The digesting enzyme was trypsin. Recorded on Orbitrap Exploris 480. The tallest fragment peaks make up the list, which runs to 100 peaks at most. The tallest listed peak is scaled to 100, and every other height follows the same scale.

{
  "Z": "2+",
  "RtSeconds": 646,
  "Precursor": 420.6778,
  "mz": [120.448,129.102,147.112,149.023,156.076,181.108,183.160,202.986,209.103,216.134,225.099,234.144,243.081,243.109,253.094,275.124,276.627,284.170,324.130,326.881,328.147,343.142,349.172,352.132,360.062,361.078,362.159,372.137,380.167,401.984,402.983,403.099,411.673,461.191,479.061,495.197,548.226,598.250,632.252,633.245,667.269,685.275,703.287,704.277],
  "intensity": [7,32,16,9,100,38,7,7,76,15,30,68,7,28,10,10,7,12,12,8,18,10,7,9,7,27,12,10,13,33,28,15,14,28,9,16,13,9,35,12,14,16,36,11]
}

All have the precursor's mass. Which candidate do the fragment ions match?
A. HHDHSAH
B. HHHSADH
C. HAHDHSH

C - HAHDHSH.

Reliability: 0.99
Ions assigned: 156.076 (y1), 181.108 (a2), 209.103 (b2), 225.099 (y2-H2O), 243.109 (y2), 253.094 (int HD), 324.130 (int AHD), 328.147 (b3-H2O), 343.142 (b6²⁺), 362.159 (y3-H2O), 380.167 (y3), 411.673 (parent-H2O²⁺), 461.191 (b4), 495.197 (y4), 598.250 (b5), 632.252 (y5), 667.269 (b6-H2O), 685.275 (b6), 703.287 (y6)